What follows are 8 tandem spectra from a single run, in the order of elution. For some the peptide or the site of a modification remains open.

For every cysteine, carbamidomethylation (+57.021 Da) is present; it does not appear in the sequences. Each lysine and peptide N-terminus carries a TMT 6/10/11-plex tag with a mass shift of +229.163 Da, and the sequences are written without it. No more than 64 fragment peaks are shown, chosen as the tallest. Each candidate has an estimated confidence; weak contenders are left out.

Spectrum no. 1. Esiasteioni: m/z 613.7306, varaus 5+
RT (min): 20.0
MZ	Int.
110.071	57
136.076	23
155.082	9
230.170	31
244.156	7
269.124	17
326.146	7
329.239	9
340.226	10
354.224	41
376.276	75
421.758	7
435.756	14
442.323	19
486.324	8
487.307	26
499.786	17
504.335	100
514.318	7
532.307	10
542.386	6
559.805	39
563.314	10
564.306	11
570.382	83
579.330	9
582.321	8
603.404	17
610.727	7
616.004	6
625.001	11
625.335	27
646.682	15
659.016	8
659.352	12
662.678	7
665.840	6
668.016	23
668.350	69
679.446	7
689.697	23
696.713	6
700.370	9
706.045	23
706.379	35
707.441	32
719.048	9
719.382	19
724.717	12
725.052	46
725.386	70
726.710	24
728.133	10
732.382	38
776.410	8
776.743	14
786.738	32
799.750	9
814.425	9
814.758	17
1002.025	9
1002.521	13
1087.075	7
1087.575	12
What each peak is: nothing assigned
Candidate peptides: unassigned

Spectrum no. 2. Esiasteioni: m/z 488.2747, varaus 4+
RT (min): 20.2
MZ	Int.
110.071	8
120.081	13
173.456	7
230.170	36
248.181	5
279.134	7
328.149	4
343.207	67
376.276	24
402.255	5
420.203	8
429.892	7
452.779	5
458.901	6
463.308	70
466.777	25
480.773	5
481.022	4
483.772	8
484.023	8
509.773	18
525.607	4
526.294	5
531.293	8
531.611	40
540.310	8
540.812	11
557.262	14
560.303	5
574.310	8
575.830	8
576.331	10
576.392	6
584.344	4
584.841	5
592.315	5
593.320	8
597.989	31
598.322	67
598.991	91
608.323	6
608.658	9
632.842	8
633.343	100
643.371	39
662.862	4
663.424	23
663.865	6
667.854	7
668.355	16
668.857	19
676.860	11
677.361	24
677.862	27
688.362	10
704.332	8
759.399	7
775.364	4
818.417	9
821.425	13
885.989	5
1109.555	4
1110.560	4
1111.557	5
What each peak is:
mz,ion
376.276,y1
463.308,y2
576.392,y3
663.424,y4
509.773,y7 2+
531.293,y10 3+
402.255,b3 2+
466.777,b4 2+
540.310,b5 2+
575.830,b6 2+
483.772,prec-H2O 4+
484.023,prec-NH3 4+
120.081,immonium F
230.170,whole tag
576.331,b6 2+ isotope
Candidate peptides: {"ESKEFADSISK and a sodium ion in place of a proton (+21.982 Da), position not fixed by the fragments": "90%"}

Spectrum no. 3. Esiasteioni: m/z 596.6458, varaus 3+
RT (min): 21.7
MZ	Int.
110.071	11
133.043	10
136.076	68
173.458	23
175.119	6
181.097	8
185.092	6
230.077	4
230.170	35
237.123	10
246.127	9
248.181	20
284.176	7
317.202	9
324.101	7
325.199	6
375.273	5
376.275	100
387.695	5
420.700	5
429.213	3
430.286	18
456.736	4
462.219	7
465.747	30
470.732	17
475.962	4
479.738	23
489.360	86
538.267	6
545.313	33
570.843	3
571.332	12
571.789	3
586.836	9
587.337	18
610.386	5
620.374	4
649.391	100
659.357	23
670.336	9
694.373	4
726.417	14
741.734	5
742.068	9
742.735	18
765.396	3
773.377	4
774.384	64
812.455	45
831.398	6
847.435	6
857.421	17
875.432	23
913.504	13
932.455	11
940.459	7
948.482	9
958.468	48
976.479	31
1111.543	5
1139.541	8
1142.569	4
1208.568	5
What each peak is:
mz,ion
376.275,y1
489.360,y2
649.391,y3
325.199,y3 2+
812.455,y4
913.504,y5
317.202,b1
430.286,b2
545.313,b3
659.357,b4
774.384,b5
875.432,b6
976.479,b7
1139.541,b8
857.421,b6-H2O
958.468,b7-H2O
847.435,a6
948.482,a7
1111.543,a8
230.077,int. N(deam)N
324.101,int. YC
133.043,immonium C(cam)
136.076,immonium Y
230.170,whole tag
Candidate peptides: {"SIN(deam)NDTTYCIK": "98%"}

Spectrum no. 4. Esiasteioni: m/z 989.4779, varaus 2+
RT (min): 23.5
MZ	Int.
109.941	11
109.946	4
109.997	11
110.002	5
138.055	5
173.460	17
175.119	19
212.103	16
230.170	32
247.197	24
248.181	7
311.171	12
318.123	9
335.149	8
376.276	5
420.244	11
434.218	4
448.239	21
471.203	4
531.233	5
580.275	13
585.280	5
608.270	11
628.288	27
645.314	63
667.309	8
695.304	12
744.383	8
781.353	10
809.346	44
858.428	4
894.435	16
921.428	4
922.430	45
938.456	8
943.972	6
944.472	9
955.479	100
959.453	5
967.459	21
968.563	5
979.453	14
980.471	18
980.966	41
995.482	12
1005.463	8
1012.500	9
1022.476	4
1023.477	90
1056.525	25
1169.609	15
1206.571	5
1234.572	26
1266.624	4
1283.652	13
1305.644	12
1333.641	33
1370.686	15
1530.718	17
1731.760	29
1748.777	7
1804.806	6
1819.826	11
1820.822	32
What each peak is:
mz,ion
175.119,y1
335.149,y2
434.218,y3
645.314,y5
744.383,y6
858.428,y7
955.479,y8
1056.525,y9
1169.609,y10
1283.652,y11
1370.686,y12
1530.718,y13
448.239,b1
608.270,b2
695.304,b3
809.346,b4
922.430,b5
1023.477,b6
1234.572,b8
1333.641,b9
318.123,y2-NH3
531.233,y4-NH3
628.288,y5-NH3
938.456,y8-NH3
1266.624,y11-NH3
1005.463,b6-H2O
420.244,a1
580.275,a2
667.309,a3
781.353,a4
894.435,a5
995.482,a6
1206.571,a8
1305.644,a9
980.471,prec-H2O 2+
980.966,prec-NH3 2+
212.103,int. PN
311.171,int. PNV
471.203,int. PNVC
230.170,whole tag
Candidate peptides: {"W(diox)CSNLTPNVPNVCR": "90%"}

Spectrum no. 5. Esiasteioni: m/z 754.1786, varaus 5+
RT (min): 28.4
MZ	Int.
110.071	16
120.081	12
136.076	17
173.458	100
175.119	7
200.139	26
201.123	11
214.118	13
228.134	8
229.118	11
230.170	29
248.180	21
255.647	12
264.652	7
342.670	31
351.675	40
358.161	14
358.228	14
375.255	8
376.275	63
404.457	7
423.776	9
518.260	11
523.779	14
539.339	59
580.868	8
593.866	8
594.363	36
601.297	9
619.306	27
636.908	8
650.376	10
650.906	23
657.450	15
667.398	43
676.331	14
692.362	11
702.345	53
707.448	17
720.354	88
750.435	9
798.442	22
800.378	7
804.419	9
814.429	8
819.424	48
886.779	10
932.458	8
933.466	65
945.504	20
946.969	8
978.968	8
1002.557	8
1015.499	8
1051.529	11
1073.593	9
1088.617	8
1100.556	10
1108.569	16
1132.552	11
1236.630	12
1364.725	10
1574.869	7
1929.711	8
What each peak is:
mz,ion
376.275,y1
539.339,y2
667.398,y3
798.442,y4
945.504,y5
1108.569,y6
1236.630,y7
978.968,y13 2+
1132.552,y16 2+
358.228,b1
518.260,b2
619.306,b3
720.354,b4
819.424,b5
933.466,b6
650.376,y3-NH3
946.969,y13-CH4SO 2+
1100.556,y16-CH4SO 2+
601.297,b3-H2O
702.345,b4-H2O
692.362,a4
200.139,int. NL-CO
201.123,int. TV
214.118,int. VN
228.134,int. NL
229.118,int. DL
358.161,int. LED
110.071,immonium H
120.081,immonium F
136.076,immonium Y
230.170,whole tag
Candidate peptides: {"QCTTVNLEDLVVAHHEM(ox)GHIQYFMQYK with an M+1 precursor": "98%"}

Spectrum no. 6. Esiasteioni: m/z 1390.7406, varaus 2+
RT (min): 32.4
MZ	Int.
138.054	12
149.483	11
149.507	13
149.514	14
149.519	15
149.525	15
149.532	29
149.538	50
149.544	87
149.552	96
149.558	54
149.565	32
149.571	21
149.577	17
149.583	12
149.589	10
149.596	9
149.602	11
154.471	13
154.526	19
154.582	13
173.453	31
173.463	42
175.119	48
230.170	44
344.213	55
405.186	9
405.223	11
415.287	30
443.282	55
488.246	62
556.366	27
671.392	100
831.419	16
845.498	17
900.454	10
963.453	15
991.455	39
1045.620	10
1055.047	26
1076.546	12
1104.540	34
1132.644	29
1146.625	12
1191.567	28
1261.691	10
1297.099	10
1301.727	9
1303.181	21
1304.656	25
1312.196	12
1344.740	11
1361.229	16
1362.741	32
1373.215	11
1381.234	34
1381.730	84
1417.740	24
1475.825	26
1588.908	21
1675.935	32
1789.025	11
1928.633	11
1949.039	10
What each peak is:
mz,ion
175.119,y1
488.246,y4
845.498,y5
1045.620,y7
1132.644,y8
1261.691,y9
1362.741,y10
1475.825,y11
1588.908,y12
1675.935,y13
1789.025,y14
1949.039,y15
1055.047,y16 2+
344.213,b1
443.282,b2
556.366,b3
671.392,b4
831.419,b5
991.455,b6
1104.540,b7
1191.567,b8
1304.656,b9
1417.740,b10
1146.625,b16 2+
1303.181,b19 2+
1344.740,y10-H2O
415.287,a2
963.453,a6
1076.546,a7
1381.234,prec-H2O 2+
1381.730,prec-NH3 2+
230.170,whole tag
Candidate peptides: {"NVLDCCISLLTESSLKPTDR with an M+1 precursor": "99%"}

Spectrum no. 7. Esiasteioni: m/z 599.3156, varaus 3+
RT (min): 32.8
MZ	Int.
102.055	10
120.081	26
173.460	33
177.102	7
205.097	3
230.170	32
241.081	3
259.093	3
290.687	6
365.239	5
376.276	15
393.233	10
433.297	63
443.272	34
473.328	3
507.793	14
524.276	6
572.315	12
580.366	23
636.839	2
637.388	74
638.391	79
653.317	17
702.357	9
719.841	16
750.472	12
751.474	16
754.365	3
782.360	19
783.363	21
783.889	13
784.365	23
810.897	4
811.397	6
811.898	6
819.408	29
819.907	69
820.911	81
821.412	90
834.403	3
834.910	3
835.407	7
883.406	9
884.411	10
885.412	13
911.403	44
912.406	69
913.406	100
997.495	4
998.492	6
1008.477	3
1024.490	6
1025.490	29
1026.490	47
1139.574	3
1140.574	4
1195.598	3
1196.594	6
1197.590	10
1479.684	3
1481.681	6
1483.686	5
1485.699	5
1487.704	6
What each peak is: nothing assigned
Candidate peptides: no reliable match

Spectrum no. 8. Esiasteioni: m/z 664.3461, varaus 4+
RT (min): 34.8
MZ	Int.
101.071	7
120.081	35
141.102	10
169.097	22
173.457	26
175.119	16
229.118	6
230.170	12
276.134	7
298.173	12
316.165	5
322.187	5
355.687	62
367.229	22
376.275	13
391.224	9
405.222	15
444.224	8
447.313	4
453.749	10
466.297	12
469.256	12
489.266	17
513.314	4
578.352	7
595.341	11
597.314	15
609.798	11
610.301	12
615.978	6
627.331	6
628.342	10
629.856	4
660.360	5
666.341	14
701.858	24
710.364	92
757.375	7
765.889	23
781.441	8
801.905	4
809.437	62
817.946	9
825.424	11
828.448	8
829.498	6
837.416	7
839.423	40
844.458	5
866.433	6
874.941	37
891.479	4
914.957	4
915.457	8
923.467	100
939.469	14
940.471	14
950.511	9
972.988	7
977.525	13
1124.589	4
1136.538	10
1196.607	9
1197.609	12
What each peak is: nothing assigned
Candidate peptides: not identified

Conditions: The sample was obtained from Homo sapiens. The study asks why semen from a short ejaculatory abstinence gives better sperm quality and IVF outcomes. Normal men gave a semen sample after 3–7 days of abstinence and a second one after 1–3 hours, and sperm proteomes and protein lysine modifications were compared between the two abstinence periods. Experimental condition: material: sperm from semen; clinical group: normal. The protein sample was treated with trypsin for digestion. The fragmentation method was HCD, and the measurements were made on Orbitrap Fusion.